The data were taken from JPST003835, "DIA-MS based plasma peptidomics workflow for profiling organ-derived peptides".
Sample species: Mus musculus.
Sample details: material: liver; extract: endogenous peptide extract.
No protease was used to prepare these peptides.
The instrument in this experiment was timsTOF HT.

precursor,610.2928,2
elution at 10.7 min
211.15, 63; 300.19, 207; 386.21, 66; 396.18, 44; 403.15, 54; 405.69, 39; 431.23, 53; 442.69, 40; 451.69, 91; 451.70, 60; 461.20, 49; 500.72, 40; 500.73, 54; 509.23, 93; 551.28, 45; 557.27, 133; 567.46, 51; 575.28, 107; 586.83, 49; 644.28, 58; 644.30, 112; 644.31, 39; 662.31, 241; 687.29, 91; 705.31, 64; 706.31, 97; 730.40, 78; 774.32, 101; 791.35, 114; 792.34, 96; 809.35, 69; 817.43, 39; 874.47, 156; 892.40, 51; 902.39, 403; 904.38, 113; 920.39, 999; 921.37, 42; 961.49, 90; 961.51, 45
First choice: [Acetyl]-SESGSKSSQPLA
Probability correct: 99%
Molecular formula: C49H82N14O22
Calculated mass: 1218.5728 Da
Precursor mass error: -1.4 ppm
Share of listed intensity explained: 59%
Bond coverage: 8 of 11
Neutral mass: 1218.571 Da
Peak assignments: y3+ 300.19 | b4+ 403.15 | b9-H2O++ 451.70 | b10-NH3++ 500.72 | b10++ 509.23 | b7-H2O+ 687.29 | b7+ 705.31 | y7+ 730.40 | b8-H2O+ 774.32 | b8+ 792.34 | y8+ 817.43 | y9+ 874.47 | a9+ 892.40 | b9-H2O+ 902.39 | b9+ 920.39 | y10+ 961.49